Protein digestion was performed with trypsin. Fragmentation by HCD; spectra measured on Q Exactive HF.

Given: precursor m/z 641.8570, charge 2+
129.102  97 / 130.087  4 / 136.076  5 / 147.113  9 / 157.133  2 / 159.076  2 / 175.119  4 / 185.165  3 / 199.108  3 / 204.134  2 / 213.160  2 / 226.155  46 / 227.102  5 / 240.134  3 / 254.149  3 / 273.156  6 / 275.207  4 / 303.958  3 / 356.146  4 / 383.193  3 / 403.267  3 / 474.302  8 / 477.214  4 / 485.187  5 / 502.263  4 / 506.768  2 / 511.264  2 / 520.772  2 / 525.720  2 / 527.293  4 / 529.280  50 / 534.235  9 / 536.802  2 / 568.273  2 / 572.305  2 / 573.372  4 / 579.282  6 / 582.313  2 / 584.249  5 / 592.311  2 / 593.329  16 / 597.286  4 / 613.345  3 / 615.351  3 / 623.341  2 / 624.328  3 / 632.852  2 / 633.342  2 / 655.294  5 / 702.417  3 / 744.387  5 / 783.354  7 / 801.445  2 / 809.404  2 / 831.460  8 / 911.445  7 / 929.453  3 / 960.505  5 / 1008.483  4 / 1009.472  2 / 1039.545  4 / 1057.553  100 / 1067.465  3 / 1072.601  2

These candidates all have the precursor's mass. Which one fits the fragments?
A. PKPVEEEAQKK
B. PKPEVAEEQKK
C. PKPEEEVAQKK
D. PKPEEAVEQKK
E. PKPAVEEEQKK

C, that is, PKPEEEVAQKK. b and y ions with a match: 11 for A, 10 for B, 13 for C, 11 for D and 9 for E.

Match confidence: 0.99
Fragment assignments: y9 at 1057.553, y1-H2O at 129.102, y9++ at 529.280, b2 at 226.155, y10++ at 593.329, y1 at 147.113, y7 at 831.460, y4 at 474.302, y8 at 960.505, internal PE at 227.102, internal PEEEVA at 655.294, internal PEEE at 485.187, y2 at 275.207, y9-H2O at 1039.545, y5 at 573.372, y1-NH3 at 130.087, internal PEE at 356.146, y3 at 403.267, y6 at 702.417, internal PE-CO at 199.108, parent-H2O++ at 632.852, y9-NH3++ at 520.772, parent-NH3++ at 633.342, b7 at 809.404